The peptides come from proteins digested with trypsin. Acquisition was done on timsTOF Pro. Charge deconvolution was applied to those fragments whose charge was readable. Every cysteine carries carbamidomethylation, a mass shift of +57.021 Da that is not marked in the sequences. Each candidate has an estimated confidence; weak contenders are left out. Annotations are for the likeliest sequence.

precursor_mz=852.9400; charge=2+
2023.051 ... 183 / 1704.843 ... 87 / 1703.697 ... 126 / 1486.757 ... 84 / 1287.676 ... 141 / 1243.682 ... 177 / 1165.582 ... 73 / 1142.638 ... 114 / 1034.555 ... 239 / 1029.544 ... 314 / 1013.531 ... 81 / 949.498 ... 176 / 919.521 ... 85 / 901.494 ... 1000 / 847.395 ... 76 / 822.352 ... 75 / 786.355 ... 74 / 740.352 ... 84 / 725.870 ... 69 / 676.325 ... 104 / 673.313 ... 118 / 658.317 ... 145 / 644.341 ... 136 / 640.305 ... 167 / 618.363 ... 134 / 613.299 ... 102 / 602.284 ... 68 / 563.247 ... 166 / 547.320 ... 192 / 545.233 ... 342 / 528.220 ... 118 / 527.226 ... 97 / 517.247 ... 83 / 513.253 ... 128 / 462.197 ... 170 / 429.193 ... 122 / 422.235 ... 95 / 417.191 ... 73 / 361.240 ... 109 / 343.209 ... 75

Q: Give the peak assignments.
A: 361.24 -> y3; 547.32 -> y4; 618.36 -> y5; 901.49 -> y7; 1029.54 -> y8; 1142.64 -> y9; 1243.68 -> y10; 462.20 -> b4; 563.25 -> b5; 676.33 -> b6; 545.23 -> b5-18; 658.32 -> b6-18

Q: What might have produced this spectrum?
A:
1. EGFQTIQPWAWTLK - 99%

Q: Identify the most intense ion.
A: The peak at m/z 901.494 is the ion y7, which here means the last 7 residues (PWAWTLK), charge 1+.

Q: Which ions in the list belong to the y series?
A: y3, y4, y5, y7, y8, y9 and y10.

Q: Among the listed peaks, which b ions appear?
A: b4, b5 and b6.